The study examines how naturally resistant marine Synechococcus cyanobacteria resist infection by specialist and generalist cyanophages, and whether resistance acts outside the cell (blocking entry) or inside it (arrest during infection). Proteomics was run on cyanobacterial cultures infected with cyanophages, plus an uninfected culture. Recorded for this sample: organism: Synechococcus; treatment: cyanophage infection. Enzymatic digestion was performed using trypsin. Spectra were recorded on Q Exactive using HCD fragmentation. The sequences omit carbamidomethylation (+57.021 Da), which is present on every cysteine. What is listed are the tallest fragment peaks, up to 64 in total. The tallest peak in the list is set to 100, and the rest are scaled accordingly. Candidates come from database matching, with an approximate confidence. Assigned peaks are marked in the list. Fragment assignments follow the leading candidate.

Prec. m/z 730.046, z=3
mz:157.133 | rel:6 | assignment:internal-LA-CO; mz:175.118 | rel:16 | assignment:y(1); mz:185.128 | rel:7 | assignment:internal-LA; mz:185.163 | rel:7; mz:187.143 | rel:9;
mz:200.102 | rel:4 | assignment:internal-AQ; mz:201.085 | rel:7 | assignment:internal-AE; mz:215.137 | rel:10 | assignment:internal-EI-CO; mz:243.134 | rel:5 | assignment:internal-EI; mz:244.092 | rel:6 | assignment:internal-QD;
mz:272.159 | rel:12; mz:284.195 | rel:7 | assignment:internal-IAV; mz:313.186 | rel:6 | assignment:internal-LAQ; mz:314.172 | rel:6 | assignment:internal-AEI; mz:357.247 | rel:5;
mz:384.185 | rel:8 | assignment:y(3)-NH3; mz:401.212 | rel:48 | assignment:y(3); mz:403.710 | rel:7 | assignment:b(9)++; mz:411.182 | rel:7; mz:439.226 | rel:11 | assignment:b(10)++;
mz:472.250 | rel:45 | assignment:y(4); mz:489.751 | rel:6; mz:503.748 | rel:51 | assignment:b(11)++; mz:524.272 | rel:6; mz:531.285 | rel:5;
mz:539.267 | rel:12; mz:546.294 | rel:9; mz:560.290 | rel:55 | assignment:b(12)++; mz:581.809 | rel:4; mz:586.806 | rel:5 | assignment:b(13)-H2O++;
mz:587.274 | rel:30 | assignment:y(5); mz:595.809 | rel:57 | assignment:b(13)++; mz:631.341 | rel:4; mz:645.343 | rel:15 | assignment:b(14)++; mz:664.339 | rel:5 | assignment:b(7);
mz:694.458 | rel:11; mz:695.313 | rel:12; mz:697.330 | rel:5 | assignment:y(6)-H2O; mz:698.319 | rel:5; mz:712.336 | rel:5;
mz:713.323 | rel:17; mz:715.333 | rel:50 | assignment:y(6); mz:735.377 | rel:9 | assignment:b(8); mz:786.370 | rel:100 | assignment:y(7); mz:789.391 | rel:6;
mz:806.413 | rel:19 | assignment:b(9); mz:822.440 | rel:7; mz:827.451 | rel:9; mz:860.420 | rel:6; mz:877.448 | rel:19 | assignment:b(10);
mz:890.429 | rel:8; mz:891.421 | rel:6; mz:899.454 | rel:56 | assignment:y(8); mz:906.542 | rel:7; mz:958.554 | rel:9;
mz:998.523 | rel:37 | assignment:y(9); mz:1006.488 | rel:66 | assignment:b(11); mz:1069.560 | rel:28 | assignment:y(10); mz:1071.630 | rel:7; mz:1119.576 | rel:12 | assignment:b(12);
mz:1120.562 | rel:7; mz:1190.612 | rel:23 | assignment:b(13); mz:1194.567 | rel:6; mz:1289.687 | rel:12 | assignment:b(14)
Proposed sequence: LGHGLADAAAEIAVLAQDAPER
Conf.: 99%
Modified residues: none; Elemental formula: C94H154N28O32; Monoisotopic mass: 2187.1284 Da; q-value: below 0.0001